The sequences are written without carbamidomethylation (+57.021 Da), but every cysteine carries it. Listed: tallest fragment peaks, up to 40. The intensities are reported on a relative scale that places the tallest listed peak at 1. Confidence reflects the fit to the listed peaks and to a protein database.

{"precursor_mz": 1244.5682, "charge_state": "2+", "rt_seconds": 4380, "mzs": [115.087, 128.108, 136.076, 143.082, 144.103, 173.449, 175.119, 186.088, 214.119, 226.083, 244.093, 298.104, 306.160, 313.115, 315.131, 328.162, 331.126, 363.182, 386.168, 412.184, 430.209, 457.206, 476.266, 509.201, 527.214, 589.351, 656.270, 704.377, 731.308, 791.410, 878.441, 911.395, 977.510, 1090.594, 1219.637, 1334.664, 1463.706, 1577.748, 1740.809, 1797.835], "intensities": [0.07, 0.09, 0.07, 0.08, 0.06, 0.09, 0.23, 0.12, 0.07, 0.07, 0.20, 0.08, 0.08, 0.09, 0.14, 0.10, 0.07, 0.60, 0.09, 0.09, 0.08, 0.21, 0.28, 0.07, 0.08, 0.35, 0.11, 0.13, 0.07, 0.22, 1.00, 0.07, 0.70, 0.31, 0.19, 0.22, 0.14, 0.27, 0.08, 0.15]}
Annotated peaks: nothing assigned
Top hit: unassigned
Precursor neutral mass: 2487.122 Da

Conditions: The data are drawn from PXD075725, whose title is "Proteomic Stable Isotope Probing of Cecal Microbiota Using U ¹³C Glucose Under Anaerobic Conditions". The sample: organism: mouse cecal microbiota; treatment: 100% U-13C glucose labelling; medium: deoxygenated M9 medium with 0.3 g/L sodium thioglycolate; setting: anaerobic incubation. Proteolysis: trypsin. Instrument: Orbitrap Fusion Lumos; fragmentation: HCD.